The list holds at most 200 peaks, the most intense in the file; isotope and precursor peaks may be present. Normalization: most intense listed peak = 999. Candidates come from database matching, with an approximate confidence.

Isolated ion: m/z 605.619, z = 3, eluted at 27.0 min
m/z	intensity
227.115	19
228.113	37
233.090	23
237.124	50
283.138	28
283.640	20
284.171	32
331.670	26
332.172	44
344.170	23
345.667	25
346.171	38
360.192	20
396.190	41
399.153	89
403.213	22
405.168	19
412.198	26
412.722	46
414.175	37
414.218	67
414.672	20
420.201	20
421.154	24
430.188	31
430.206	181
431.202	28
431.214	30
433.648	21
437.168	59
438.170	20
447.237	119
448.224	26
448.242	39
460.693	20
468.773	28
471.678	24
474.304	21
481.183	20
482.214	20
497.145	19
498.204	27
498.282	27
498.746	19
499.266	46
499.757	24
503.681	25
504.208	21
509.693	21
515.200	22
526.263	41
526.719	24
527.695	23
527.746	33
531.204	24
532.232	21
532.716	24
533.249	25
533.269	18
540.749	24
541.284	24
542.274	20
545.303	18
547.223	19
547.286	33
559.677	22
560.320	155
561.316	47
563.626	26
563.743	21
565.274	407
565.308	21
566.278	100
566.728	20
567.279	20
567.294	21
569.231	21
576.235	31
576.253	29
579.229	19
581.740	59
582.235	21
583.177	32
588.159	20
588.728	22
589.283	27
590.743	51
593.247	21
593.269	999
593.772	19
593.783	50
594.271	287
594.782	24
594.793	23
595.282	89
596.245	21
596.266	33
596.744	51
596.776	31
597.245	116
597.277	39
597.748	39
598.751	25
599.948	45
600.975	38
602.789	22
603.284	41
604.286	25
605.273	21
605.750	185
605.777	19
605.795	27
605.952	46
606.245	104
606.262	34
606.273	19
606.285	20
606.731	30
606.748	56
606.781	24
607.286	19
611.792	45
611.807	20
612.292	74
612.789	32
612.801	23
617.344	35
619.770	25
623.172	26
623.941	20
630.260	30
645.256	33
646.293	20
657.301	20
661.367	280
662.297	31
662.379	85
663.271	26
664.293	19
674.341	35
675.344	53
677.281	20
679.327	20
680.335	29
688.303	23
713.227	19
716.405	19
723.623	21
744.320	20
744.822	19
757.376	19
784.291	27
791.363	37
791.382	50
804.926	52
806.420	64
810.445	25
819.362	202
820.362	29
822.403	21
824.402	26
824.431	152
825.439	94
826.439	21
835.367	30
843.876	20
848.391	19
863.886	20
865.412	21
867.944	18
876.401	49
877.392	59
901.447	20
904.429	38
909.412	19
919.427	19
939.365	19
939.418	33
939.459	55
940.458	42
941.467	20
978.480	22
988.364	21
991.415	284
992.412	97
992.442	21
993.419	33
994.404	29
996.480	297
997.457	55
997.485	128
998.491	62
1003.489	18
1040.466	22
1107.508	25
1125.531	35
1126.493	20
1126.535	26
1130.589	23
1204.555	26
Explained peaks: {"284.171": "y(2) +HK", "447.237": "y(3) +Y", "560.320": "y(4) +L", "661.367": "y(5) +T", "824.431": "y(6) +Y", "412.722": "y(6)(2+)", "939.459": "y(7) +D", "996.480": "y(8) +G", "498.746": "y(8)(2+)", "1125.531": "y(9) +E", "611.792": "y(10)(2+) +P", "430.206": "b(4)", "593.269": "b(5) +Y", "345.667": "b(6)(2+) +P", "819.362": "b(7) +E", "991.415": "b(9) +GD", "806.420": "y(6)-H2O", "978.480": "y(8)-H2O", "1107.508": "y(9)-H2O", "1204.555": "y(10)-H2O", "602.789": "y(10)-H2O(2+)", "603.284": "y(10)-NH3(2+)", "227.115": "b(2)-NH3", "412.198": "b(4)-H2O", "430.188": "b(8)-NH3(2+)", "569.231": "b(10)-NH3(2+)", "565.274": "a(5)", "599.948": "precursor-NH3(3+)", "399.153": "internal PEGD", "414.218": "internal LYH", "437.168": "internal GDYT", "438.170": "internal GDYT isotope", "448.242": "y(3) isotope", "566.278": "a(5) isotope", "567.279": "a(5) 2nd isotope", "594.271": "b(5) isotope", "820.362": "b(7) isotope", "825.439": "y(6) isotope", "826.439": "y(6) 2nd isotope", "940.458": "y(7) isotope", "941.467": "y(7) 2nd isotope", "992.412": "b(9) isotope", "993.419": "b(9) 2nd isotope", "997.485": "y(8) isotope", "998.491": "y(8) 2nd isotope", "1126.535": "y(9) isotope"}
Interpretation: SREGYPEGDYTLYHK
Reliability: confident
Not ruled out: none close
Modifications: none; Formula: C81H115N21O27; Cleavages seen: 10 of 14

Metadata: Sample species: Adineta vaga. Protease for the digest: trypsin. MS used: timsTOF Pro.